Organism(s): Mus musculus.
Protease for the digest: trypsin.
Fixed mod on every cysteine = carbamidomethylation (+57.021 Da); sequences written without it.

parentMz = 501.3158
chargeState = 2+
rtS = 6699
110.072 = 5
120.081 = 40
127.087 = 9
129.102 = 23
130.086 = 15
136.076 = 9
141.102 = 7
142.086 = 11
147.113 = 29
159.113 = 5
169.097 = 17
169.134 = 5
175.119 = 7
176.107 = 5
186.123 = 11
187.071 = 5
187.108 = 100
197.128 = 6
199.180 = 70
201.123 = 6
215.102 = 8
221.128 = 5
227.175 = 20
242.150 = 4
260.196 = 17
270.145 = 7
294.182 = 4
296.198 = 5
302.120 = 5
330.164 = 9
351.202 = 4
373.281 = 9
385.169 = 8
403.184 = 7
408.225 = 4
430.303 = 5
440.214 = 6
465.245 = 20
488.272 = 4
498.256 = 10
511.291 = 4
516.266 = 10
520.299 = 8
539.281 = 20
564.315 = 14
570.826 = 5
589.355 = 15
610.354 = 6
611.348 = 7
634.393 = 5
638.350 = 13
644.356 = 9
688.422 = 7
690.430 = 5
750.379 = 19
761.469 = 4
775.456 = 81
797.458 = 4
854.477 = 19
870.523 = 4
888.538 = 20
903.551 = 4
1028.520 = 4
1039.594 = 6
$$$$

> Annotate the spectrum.
| m/z | ion |
|---|---|
| 147.113 | y1 +K |
| 260.196 | y2 +L |
| 373.281 | y3 +L |
| 589.355 | y5 +SE |
| 688.422 | y6 +V |
| 775.456 | y7 +S |
| 888.538 | y8 +L |
| 227.175 | b2 +IL |
| 129.102 | y1-H2O |
| 130.086 | y1-NH3 |
| 870.523 | y8-H2O |
| 296.198 | b3-H2O |
| 199.180 | a2 |
| 330.164 | internal SEL |
| 403.184 | internal SVSE |

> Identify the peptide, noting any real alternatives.
ILSVSELLK
Confidence in the match: confident, 99%
Probable co-eluting peptide: VPVENVLGEVGGGFK/3 at m/z 500.94, with b2 197.128, y2 294.182, y3 351.202, y4 408.225, y5 465.245, b5 539.281, y6 564.315, b6 638.350, y8 750.379